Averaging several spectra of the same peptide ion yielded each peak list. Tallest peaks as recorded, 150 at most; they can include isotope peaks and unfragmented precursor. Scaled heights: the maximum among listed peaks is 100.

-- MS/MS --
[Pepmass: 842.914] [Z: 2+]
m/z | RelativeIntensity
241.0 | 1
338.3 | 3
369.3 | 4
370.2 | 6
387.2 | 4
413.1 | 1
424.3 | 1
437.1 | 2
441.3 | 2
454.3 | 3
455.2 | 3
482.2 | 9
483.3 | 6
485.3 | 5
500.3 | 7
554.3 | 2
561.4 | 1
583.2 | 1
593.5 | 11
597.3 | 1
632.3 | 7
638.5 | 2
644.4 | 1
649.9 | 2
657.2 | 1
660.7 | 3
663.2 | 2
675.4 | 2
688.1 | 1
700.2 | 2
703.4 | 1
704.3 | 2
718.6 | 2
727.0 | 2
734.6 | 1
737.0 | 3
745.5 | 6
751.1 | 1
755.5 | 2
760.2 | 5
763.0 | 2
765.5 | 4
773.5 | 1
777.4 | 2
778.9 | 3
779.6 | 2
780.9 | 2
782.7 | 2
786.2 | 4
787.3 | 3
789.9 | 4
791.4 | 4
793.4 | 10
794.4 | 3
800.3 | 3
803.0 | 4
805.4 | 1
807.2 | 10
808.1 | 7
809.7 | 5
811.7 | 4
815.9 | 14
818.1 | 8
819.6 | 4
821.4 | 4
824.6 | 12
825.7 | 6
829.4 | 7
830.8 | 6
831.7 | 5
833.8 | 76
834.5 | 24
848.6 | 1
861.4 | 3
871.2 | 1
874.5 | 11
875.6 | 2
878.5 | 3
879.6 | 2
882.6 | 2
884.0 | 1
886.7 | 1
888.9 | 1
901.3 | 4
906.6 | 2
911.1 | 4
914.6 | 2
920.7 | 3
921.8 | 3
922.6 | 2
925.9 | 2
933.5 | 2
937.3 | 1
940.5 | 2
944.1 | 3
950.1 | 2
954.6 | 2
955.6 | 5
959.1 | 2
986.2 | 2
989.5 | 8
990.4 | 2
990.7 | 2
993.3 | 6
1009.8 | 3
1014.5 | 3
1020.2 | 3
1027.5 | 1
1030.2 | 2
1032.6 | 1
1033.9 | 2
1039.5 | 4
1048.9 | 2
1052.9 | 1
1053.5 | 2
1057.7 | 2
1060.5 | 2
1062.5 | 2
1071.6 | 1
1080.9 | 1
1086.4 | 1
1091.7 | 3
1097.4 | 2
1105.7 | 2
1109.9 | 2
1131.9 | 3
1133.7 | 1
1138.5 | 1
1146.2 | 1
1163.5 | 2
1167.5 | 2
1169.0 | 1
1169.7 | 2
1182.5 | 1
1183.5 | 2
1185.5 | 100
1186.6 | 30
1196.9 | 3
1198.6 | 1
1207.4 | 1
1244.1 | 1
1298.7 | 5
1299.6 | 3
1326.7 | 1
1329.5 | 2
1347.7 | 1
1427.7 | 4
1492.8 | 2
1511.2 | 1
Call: QEEIPVDELFFYR
Est. probability: 99%
Backbone bonds with an ion: 10 of 12
From protein: Uncharacterized protein C4F10.09c (SPAC4F10.09c, O36021)
Residues: 684-696
Fragment assignments:
m/z 338.3: y2
m/z 485.3: y3
m/z 632.3: y4
m/z 745.5: y5
m/z 874.5: y6
m/z 989.5: y7
m/z 1185.5: y9
m/z 593.5: y9++
m/z 1298.7: y10
m/z 649.9: y10++
m/z 1427.7: y11
m/z 778.9: y12++
m/z 387.2: b3
m/z 500.3: b4
m/z 940.5: b8
m/z 1053.5: b9
m/z 370.2: b3-NH3
m/z 482.2: b4-H2O
m/z 793.4: b7-H2O
m/z 1183.5: b10-NH3
m/z 833.8: precursor-H2O++
m/z 875.6: y6 13C
m/z 990.4: y7 13C
m/z 1186.6: y9 13C
m/z 1299.6: y10 13C

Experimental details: The origin of the sample is Schizosaccharomyces pombe. The fragments were produced by CID. Fragment m/z values are accurate only to about 0.5.